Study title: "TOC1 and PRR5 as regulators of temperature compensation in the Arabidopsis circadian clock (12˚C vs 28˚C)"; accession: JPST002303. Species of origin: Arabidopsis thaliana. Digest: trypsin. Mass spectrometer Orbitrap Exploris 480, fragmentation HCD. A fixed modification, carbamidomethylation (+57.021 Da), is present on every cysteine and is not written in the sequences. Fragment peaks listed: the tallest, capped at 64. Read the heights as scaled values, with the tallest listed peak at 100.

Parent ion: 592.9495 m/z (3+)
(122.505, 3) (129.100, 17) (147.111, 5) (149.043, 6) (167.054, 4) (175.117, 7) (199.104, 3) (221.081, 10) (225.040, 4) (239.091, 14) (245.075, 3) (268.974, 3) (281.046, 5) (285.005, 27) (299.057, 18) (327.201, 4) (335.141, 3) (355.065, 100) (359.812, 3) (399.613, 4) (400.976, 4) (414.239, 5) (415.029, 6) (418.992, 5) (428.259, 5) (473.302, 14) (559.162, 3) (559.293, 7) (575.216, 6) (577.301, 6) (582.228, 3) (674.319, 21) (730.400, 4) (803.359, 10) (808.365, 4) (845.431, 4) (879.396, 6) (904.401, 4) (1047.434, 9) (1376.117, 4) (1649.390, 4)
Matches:
* GRLTMDEEDEQPTKK | near certain
Chemical formula: C72H121N21O29S | Precursor error: -5.2 ppm | Bonds covered: 8 of 14 | Observed mass: 1775.827 Da
Interpreted peaks: 129.100 = y1-H2O, 147.111 = y1, 327.201 = internal PTK, 428.259 = b4, 473.302 = y4, 559.293 = b5, 674.319 = b6, 730.400 = y6, 803.359 = b7, 845.431 = y7, 1047.434 = b9